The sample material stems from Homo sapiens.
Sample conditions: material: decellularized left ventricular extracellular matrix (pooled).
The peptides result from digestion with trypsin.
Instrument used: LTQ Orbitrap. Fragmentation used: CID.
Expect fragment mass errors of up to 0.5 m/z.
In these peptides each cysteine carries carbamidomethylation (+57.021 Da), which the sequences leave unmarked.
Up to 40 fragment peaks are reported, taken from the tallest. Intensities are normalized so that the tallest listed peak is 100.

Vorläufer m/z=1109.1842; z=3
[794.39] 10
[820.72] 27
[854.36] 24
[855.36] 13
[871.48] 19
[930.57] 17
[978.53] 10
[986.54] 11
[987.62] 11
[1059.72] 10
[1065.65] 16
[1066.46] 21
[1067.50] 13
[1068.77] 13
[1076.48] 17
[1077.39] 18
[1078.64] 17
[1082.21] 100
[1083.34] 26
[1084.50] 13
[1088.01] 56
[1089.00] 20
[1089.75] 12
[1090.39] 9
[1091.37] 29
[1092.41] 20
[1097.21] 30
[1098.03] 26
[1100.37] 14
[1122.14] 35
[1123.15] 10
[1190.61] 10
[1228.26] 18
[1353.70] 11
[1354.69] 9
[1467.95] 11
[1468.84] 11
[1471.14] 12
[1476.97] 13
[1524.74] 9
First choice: QREEQAEPDGTEEADKSAYLM(ox)GLN(deam)SADLLK
Estimated probability: 0.30
Other contenders: none of these, 0.70
Measured neutral mass: 3324.531 Da
Fragment assignments: 978.53: y18(2+); 1122.14: y21(2+) +GTE; 1228.26: y23(2+) +PD; 871.48: b7; 986.54: b18(2+); 854.36: b7-17; 1353.70: b12-17; 1524.74: b28-18(2+); 855.36: b7-17 13C